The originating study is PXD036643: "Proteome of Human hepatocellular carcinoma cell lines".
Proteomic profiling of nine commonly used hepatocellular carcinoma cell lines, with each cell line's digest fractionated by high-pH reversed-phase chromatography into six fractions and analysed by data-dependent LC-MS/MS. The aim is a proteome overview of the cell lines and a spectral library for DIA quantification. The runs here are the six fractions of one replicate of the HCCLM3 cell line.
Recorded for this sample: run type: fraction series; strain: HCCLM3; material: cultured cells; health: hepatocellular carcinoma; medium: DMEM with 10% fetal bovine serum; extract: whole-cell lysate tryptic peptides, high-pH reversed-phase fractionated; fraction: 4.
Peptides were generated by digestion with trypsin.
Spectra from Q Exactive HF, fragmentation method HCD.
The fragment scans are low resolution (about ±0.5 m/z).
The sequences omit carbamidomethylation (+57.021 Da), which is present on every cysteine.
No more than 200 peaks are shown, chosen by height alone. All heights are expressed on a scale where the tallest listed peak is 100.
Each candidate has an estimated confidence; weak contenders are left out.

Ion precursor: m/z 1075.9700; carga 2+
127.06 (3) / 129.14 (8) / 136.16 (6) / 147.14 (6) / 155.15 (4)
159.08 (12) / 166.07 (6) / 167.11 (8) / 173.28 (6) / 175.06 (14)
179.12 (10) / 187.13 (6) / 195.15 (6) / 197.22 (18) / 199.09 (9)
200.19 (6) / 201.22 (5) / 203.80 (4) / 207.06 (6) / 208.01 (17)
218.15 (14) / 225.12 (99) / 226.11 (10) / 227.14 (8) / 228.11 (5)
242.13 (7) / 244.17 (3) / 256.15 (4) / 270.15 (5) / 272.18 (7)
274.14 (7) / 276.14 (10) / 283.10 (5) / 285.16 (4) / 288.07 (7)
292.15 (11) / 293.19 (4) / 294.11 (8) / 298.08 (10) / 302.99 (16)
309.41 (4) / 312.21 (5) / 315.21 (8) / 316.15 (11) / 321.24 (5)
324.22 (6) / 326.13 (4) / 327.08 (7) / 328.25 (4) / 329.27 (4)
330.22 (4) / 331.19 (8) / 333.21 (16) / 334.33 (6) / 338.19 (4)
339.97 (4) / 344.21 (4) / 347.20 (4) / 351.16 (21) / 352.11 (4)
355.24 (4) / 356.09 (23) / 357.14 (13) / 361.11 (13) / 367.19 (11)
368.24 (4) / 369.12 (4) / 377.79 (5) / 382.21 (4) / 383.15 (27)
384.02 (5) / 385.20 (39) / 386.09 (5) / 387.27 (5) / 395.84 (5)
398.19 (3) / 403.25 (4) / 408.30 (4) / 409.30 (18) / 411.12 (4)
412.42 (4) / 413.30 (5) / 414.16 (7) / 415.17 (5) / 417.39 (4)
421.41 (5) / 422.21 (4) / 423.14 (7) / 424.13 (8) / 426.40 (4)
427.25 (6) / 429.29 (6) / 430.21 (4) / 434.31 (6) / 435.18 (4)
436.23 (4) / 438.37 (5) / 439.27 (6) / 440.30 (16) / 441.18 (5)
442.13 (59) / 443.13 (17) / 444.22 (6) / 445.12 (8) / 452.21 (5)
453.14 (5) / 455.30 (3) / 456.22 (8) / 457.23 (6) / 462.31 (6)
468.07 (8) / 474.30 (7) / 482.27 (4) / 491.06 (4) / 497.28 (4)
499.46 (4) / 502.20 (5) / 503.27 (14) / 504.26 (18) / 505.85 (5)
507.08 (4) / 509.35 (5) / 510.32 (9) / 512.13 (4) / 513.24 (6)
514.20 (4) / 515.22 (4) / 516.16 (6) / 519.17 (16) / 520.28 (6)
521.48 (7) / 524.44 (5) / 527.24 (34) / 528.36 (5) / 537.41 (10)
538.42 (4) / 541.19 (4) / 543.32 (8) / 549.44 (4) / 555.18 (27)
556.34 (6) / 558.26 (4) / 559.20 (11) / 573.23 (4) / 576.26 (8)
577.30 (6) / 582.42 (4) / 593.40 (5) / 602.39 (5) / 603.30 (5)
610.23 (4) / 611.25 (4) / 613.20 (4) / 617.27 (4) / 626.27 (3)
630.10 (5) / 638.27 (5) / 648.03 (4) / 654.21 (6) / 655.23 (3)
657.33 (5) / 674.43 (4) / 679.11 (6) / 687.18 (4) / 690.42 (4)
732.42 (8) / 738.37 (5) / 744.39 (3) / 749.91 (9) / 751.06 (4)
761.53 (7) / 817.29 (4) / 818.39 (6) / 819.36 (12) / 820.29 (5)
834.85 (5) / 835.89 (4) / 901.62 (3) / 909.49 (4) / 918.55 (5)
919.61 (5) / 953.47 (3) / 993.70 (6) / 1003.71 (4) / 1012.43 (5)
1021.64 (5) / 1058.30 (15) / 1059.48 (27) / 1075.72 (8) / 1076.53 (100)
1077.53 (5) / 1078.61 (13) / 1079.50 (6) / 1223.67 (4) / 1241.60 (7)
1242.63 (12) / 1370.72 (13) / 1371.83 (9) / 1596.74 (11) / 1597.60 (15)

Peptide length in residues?
Its length is 18 residues.

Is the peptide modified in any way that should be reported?
None.

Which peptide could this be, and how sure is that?
SHCGIPEEYCVSGVNTWR (prob. 0.99)

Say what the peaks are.
136.16 imm(Y), 159.08 imm(W), 175.06 y(1)+, 197.22 a(2)+, 207.06 b(2)-H2O+, 225.12 b(2)+, 361.11 y(2)+, 367.19 b(3)-H2O+, 385.20 b(3)+, 386.09 b(3)+ iso1, 414.16 a(4)+, 424.13 b(4)-H2O+, 442.13 b(4)+, 443.13 b(4)+ iso1, 462.31 y(3)+, 527.24 a(5)+, 537.41 b(9)++ or b(5)-H2O+, 555.18 b(5)+, 556.34 b(5)+ iso1, 559.20 y(4)-NH3+, 576.26 y(4)+, 732.42 y(6)+, 819.36 y(7)+, 820.29 y(7)+ iso1, 918.55 y(8)+, 1078.61 y(9)+, 1079.50 y(9)+ iso1, 1241.60 y(10)+, 1370.72 y(11)+, 1371.83 y(11)+ iso1, 1596.74 y(13)+

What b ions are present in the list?
b2, b3, b4 and b5.

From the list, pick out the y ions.
y1, y2, y3, y4, y6, y7, y8, y9, y10, y11 and y13.

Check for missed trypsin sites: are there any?
None.